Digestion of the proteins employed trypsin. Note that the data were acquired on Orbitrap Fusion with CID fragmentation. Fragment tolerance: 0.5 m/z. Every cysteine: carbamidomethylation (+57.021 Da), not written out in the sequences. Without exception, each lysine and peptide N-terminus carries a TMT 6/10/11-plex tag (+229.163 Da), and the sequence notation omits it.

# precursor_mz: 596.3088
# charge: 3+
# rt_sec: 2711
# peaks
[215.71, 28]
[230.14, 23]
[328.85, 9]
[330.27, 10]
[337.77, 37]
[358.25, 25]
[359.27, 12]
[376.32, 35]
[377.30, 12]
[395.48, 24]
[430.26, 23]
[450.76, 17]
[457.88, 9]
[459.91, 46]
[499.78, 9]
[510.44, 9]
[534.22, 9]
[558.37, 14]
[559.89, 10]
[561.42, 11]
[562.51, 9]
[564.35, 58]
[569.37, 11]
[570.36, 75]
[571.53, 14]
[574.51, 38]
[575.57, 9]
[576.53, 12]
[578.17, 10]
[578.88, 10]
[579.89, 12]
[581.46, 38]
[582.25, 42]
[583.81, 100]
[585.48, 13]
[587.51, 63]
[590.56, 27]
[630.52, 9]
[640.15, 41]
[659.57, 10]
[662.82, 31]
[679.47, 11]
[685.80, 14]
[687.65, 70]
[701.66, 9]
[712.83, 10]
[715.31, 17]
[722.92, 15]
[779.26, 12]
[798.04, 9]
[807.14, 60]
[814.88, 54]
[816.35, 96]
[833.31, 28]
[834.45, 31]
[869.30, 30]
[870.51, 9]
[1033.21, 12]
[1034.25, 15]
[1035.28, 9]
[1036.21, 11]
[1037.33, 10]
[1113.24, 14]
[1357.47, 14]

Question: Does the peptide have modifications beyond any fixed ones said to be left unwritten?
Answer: Nope.

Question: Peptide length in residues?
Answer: The peptide has 13 residues.

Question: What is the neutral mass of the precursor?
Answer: 1785.905 Da = 3 × (m/z − 1.00728).

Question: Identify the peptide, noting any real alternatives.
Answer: LSPLNDEDEDVRR [near certain, 99%]

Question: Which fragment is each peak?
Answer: 807.14 [b12++], 459.91 [y7++], 640.15 [b4], 574.51 [y9++], 337.77 [y5++], 869.30 [b6], 215.71 [y3++ or b2++], 590.56 [p-H2O+++], 395.48 [y6++], 430.26 [y3 or b2], 450.76 [y7-H2O++], 722.92 [y12++], 1357.47 [y11 or b10], 1033.21 [y8], 679.47 [y11++ or b10++], 630.52 [y10++], 499.78 [b7++], 798.04 [b12-H2O++]

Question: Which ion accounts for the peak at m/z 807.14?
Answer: The signal at m/z 807.14 is annotated b12++: the first 12 residues (LSPLNDEDEDVR), charge 2+.